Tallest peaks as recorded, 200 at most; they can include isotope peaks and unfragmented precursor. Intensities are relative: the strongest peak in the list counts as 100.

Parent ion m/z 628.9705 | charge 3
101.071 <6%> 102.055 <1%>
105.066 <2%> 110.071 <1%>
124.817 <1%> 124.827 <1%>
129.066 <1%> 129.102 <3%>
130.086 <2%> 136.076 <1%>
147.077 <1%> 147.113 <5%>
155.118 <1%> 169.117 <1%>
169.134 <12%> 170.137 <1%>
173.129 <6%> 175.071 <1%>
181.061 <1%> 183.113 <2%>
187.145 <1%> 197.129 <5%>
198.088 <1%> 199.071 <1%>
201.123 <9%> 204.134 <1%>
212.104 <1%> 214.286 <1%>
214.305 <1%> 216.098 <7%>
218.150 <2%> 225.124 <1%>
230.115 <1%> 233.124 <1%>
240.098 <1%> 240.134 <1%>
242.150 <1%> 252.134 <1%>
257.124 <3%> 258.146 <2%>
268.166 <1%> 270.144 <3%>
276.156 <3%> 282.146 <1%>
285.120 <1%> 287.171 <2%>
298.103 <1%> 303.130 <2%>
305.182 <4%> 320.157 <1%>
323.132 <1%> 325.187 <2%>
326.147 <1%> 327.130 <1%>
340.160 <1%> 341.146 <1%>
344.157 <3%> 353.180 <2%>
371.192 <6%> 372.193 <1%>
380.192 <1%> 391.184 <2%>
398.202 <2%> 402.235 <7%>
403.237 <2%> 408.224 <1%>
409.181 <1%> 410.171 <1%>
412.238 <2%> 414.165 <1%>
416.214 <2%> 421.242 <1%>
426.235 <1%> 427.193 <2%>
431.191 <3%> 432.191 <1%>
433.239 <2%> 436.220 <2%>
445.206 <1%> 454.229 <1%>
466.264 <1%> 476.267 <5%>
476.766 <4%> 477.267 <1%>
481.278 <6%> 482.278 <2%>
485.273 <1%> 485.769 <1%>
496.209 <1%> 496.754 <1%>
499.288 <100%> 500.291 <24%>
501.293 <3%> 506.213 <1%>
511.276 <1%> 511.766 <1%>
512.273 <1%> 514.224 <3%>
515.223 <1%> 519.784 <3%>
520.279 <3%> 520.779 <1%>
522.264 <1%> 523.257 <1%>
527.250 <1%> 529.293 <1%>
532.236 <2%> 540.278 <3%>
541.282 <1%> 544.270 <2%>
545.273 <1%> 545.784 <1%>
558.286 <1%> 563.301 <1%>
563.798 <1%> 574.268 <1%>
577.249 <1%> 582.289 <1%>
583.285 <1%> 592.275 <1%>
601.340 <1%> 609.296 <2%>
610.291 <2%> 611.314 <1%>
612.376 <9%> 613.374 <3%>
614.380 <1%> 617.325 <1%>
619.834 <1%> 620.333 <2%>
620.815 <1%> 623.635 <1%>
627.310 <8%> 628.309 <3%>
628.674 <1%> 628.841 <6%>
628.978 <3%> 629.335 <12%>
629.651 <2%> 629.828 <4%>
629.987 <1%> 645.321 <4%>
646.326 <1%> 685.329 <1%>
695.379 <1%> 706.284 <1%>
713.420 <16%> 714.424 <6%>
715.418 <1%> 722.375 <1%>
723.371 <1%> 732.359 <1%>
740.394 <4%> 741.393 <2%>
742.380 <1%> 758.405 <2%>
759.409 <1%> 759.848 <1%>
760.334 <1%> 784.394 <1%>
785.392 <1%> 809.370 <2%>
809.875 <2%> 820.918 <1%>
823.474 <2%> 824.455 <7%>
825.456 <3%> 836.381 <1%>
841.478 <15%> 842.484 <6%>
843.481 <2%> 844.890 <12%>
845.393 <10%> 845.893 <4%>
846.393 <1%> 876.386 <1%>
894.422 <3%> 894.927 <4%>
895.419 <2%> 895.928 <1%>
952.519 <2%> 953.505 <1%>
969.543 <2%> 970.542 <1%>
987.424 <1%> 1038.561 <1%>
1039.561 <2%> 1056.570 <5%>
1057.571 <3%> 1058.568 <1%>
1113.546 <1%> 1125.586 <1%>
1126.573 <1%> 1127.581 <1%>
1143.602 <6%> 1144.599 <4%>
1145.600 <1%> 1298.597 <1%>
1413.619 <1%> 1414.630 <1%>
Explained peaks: y1 147.113; y2 276.156; y3 391.184; y4 506.213; y5 577.249; y6 706.284; y14 2+ 809.370; y15 2+ 844.890; y16 2+ 894.422; b2 197.129; b3 268.166; b5 481.278; y1-H2O 129.102; y1-NH3 130.086; y2-H2O 258.146; y9-NH3 987.424; y15-NH3 2+ 836.381; a2 169.134; immonium Q 101.071; immonium E 102.055; a2 isotope 170.137; b5 isotope 482.278; y14 2+ isotope 809.875; y15 2+ isotope 845.393; y15 2+ 2nd isotope 845.893; y15 2+ 3rd isotope 846.393; y16 2+ isotope 894.927
First choice: PVAVNREDQGLEADDEK
Confidence in the match: almost certain, 98%
Error: +1.9 ppm; Intensity explained: 17%; Cleavages seen: 10 of 16; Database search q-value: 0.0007

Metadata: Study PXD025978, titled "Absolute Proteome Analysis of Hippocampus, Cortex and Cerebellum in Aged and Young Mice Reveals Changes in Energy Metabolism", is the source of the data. The material is from Mus musculus. Label-free total protein approach proteomics comparing young (1 month) and aged (22 month) mouse brains. Hippocampus, frontal cortex and cerebellum from five animals per age group were analysed to assess age-related changes in energy metabolism and neurotransmission proteins. Sample details: strain: C57BL/10J; extract: SDS lysate, MED FASP LysC and trypsin digest. The digestion used trypsin. Spectra from Q Exactive HF, fragmentation method HCD.